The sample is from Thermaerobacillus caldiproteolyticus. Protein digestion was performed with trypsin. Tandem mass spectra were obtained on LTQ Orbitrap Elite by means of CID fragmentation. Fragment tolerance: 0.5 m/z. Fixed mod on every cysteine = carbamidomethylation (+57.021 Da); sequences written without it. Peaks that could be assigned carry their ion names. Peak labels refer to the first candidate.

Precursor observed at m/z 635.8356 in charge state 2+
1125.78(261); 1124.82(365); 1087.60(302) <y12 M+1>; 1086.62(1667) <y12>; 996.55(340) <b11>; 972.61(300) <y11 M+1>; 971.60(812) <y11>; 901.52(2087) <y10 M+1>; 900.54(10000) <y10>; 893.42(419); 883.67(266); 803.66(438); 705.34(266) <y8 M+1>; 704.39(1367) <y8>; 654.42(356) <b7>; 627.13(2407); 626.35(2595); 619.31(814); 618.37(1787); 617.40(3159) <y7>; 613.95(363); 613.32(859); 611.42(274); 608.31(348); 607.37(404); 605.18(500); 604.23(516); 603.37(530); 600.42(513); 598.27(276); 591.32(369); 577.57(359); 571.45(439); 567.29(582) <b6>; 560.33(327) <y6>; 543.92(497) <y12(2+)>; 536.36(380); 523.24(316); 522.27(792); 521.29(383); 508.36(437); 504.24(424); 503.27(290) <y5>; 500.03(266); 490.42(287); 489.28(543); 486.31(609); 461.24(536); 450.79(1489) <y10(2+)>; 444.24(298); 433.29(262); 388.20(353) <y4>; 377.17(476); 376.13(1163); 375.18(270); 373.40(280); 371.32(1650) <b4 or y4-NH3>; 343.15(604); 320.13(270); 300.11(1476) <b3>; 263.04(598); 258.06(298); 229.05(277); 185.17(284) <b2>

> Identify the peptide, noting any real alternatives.
ALDAPVSGGDIGAK (confident, 99%)

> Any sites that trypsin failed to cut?
No missed sites.